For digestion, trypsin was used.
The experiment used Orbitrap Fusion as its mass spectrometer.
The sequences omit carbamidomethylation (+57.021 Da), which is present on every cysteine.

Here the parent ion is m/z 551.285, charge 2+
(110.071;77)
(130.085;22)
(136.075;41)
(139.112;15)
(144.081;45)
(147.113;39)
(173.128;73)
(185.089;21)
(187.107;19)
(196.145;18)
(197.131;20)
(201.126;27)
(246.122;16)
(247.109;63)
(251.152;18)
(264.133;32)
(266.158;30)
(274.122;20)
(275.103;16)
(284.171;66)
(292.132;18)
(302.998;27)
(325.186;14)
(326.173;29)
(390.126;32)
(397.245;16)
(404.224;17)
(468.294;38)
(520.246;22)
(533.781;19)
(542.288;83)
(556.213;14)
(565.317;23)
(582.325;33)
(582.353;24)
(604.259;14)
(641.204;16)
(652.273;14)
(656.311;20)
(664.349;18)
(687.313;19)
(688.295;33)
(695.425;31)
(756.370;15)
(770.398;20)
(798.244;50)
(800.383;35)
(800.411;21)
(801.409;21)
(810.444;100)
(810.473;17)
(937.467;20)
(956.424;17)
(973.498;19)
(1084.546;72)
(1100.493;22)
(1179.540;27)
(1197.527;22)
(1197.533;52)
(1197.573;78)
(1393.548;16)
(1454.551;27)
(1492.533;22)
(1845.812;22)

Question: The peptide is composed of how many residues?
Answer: 9 residues long.

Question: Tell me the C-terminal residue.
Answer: K, that is, lysine.

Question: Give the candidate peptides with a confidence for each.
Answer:
* QYDLNALHK, 0.99

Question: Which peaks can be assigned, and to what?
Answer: {"147.113": "y(1)", "284.171": "y(2)", "468.294": "y(4)", "582.325": "y(5)", "695.425": "y(6)", "810.444": "y(7)", "973.498": "y(8)", "292.132": "b(2)", "520.246": "b(4)", "130.085": "y(1)-NH3", "565.317": "y(5)-NH3", "274.122": "b(2)-H2O", "275.103": "b(2)-NH3", "390.126": "b(3)-NH3", "687.313": "b(6)-H2O", "688.295": "b(6)-NH3", "800.383": "b(7)-H2O", "937.467": "b(8)-H2O", "264.133": "a(2)", "542.288": "parent-H2O++", "251.152": "int LH", "110.071": "H immonium", "136.075": "Y immonium"}